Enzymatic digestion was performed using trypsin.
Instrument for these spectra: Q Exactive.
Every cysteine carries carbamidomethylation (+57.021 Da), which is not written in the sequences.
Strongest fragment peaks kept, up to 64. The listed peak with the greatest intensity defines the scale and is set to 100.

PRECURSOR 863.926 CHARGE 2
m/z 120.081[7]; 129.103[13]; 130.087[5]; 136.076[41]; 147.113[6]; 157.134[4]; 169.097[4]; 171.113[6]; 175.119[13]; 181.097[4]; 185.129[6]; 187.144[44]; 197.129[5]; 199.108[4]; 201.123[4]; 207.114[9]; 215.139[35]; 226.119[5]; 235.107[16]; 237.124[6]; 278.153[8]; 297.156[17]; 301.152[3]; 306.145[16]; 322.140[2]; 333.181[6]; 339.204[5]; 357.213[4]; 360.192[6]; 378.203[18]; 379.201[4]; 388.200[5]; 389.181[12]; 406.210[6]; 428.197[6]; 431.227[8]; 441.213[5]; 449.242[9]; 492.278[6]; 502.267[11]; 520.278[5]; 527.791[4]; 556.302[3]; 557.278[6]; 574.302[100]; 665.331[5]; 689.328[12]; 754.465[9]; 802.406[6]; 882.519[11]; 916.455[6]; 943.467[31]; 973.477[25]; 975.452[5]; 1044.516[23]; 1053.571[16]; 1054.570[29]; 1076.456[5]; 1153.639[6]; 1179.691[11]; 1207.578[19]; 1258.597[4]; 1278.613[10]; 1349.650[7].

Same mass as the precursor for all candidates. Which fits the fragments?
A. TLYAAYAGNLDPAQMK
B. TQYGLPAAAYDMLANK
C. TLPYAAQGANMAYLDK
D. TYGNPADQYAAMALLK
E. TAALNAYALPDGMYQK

The answer is A. How many b and y ions does each candidate match? 16 for A, 2 for B, 3 for C, 2 for D and 2 for E.

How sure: 99%
Interpreted peaks:
- 574.302: y5
- 187.144: a2
- 136.076: imm Y
- 215.139: b2
- 973.477: y9
- 1044.516: y10
- 1207.578: y11
- 378.203: b3
- 297.156: internal PAQ
- 235.107: internal YA
- 306.145: internal YAA
- 129.103: y1-H2O
- 689.328: y6
- 502.267: b5-H2O
- 1278.613: y12
- 449.242: b4
- 207.114: internal YA-CO
- 278.153: y2
- 431.227: b4-H2O
- 1349.650: y13
- 802.406: y7
- 916.455: y8
- 147.113: y1
- 406.210: y3
- 360.192: b3-H2O
- 557.278: y5-NH3
- 428.197: internal PAQM
- 492.278: a5
- 197.129: b2-H2O
- 520.278: b5
- 130.087: y1-NH3
- 665.331: b6-H2O
- 388.200: y3-H2O
- 169.097: internal PA